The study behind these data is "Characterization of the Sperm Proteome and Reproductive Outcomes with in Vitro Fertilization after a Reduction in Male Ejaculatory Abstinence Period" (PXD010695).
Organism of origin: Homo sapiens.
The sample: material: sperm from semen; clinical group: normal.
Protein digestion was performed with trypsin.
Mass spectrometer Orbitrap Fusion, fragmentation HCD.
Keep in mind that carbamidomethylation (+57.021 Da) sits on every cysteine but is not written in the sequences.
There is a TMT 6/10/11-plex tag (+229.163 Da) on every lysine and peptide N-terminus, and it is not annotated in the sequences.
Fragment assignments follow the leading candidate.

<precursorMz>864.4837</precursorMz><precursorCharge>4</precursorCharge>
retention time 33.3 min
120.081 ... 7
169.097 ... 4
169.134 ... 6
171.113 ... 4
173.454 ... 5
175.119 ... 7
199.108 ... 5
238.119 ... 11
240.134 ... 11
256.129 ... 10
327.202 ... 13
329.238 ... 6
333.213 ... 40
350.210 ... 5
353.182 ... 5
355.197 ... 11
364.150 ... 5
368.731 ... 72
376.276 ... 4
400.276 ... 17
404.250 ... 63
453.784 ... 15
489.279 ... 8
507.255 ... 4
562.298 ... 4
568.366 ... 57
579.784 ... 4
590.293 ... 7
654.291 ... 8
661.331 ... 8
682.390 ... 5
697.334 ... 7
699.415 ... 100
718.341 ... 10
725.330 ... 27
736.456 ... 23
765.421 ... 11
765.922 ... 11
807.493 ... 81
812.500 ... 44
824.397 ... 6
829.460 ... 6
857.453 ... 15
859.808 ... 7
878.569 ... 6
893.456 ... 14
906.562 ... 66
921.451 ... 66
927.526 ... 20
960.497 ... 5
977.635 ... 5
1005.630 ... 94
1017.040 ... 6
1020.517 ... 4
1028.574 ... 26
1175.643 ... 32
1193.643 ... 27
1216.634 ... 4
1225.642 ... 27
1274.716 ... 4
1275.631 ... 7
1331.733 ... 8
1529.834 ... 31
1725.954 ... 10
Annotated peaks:
* 175.119 = y_1
* 489.279 = y_4
* 699.415 = y_6
* 350.210 = y_6++
* 812.500 = y_7
* 927.526 = y_8
* 1028.574 = y_9
* 1175.643 = y_10
* 1274.716 = y_11
* 1331.733 = y_12
* 1529.834 = y_14
* 765.421 = y_14++
* 1725.954 = y_16
* 1225.642 = y_24++
* 329.238 = b_1
* 400.276 = b_2
* 568.366 = b_4
* 736.456 = b_6
* 807.493 = b_7
* 906.562 = b_8
* 1005.630 = b_9
* 682.390 = y_6-NH3
* 1193.643 = y_24-CH4SO++
* 1216.634 = y_24-H2O++
* 878.569 = a_8
* 977.635 = a_9
* 169.097 = internal AP
* 171.113 = internal AV
* 199.108 = internal PT
* 238.119 = internal PTG-H2O
* 240.134 = internal APA
* 256.129 = internal PTG
* 353.182 = internal PPTG
* 355.197 = internal VPTG
* 364.150 = internal FTD
* 507.255 = internal PPTGPG
* 120.081 = imm F
* 765.922 = y_14++ 13C
Candidate peptides: {"VAPAPAAVVPPTGPGM[Oxidation]APVPTGVFTDIPISNIR": 0.98}
Modified residues: oxidation on M16 | Chemical formula: C155[13C]4H257N38[15N]O44S | Monoisotopic mass: 3453.8897 Da | Precursor error: +4.6 ppm | Matched intensity: 66% | Cleavages seen: 18 of 32 | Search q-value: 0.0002 | Source protein: Dihydrolipoyllysine-residue acetyltransferase component of pyruvate dehydrogenase complex, mitochondrial (DLAT, P10515) | Neutral mass: 3453.906 Da